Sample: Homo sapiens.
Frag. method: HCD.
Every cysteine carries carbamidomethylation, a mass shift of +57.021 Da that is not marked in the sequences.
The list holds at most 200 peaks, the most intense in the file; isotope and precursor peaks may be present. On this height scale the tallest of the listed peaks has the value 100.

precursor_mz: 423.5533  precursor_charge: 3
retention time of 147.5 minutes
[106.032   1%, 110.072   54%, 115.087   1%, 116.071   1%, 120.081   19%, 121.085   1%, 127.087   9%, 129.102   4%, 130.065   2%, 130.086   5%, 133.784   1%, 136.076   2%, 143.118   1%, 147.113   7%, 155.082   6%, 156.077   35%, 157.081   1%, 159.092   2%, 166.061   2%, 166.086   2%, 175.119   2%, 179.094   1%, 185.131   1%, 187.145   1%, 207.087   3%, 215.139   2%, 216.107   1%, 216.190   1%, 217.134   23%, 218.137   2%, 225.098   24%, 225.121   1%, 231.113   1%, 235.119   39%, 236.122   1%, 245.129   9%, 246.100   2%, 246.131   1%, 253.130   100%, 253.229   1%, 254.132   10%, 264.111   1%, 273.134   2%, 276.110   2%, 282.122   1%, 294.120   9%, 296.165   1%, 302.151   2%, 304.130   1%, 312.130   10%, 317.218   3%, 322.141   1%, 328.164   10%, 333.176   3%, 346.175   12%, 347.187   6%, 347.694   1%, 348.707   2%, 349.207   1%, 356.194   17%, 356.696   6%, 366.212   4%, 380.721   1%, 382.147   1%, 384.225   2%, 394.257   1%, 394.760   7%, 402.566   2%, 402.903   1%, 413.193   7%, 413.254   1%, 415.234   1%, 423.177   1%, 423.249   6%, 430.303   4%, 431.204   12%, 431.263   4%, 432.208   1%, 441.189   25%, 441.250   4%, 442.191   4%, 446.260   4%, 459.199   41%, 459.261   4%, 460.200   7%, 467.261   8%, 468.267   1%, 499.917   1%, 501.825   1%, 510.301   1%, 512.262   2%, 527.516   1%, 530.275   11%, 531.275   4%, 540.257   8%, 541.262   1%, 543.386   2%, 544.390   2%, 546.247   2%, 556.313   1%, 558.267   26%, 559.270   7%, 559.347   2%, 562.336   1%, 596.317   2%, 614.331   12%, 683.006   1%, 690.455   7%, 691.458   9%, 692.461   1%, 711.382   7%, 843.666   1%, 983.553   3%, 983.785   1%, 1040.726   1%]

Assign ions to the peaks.
156.077: y1+ +H | 253.130: y2+ +P | 366.212: y3+ +I | 467.261: y4+ +T | 614.331: y5+ +F | 711.382: y6+ +P | 356.194: y6++ | 225.098: b2+ +HS | 312.130: b3+ +S | 459.199: b4+ +F | 558.267: b5+ +V | 328.164: b6++ +P | 235.119: y2-H2O+ | 596.317: y5-H2O+ | 347.187: y6-H2O++ | 207.087: b2-H2O+ | 294.120: b3-H2O+ | 441.189: b4-H2O+ | 540.257: b5-H2O+ | 431.204: a4+ | 530.275: a5+ | 187.145: int. TI-CO | 215.139: int. TI | 217.134: int. PF-CO | 245.129: int. PF | 304.130: int. SSF-H2O | 322.141: int. SSF | 346.175: int. PFT | 459.261: int. PFTI | 556.313: int. PFTIP | 110.072: Imm-H | 120.081: Imm-F | 121.085: Imm-F M+1 | 157.081: y1+ M+1 | 218.137: int. PF-CO M+1 | 236.122: y2-H2O+ M+1 | 246.131: int. PF M+1 | 254.132: y2+ M+1 | 356.696: y6++ M+1 | 432.208: a4+ M+1 | 442.191: b4-H2O+ M+1 | 460.200: b4+ M+1 | 468.267: y4+ M+1 | 531.275: a5+ M+1 | 541.262: b5-H2O+ M+1 | 559.270: b5+ M+1

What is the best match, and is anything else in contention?
1) HSSFVPFTIPH	0.99

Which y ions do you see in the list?
y1, y2, y3, y4, y5 and y6.

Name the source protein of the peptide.
Cytochrome P450 1A1 (CYP1A1, P04798), residues 378 to 388.